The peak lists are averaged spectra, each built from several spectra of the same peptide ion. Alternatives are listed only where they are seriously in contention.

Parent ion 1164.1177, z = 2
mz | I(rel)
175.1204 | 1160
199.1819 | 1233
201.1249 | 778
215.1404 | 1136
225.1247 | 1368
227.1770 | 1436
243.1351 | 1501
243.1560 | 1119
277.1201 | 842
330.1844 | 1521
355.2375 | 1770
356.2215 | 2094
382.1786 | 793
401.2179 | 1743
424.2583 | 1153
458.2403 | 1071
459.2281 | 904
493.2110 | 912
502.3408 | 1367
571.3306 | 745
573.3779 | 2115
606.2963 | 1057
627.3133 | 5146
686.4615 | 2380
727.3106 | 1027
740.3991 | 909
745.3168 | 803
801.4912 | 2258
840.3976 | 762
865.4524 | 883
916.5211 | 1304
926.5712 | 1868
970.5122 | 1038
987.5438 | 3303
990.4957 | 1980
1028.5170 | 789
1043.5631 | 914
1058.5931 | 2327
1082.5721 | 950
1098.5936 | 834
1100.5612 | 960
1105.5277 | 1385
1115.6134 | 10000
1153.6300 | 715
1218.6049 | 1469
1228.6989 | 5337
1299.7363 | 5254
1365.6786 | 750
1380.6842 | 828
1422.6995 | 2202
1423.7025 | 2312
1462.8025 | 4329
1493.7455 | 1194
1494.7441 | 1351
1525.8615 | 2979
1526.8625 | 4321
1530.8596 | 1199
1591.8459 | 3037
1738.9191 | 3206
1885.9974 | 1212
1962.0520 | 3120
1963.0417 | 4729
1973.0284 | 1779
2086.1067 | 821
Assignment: LQISFFEYALGAADDIANKIK
Certainty: 0.99
Mods: none
Monoisotopic mass: 2326.2209 Da
Intensity explained: 47%
Fragment assignments: int(IS) = 201.1249 | b2-NH3 = 225.1247 | int(FE) = 277.1201 | b3 = 355.2375 | int(SFF) = 382.1786 | b4-H2O = 424.2583 | y4 = 502.3408 | b5-H2O = 571.3306 | y5 = 573.3779 | y6 = 686.4615 | y7 = 801.4912 | b7 = 865.4524 | y8 = 916.5211 | b8 = 1028.5170 | y19^2 = 1043.5631 | y10 = 1058.5931 | y11-NH3 = 1098.5936 | y11 = 1115.6134 | y12 = 1228.6989 | y13 = 1299.7363 | y14 = 1462.8025 | y15 = 1591.8459 | y16 = 1738.9191 | y17 = 1885.9974 | y18 = 1973.0284 | y19 = 2086.1067

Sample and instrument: Sampled organism(s): Escherichia coli. Dissociation method: HCD.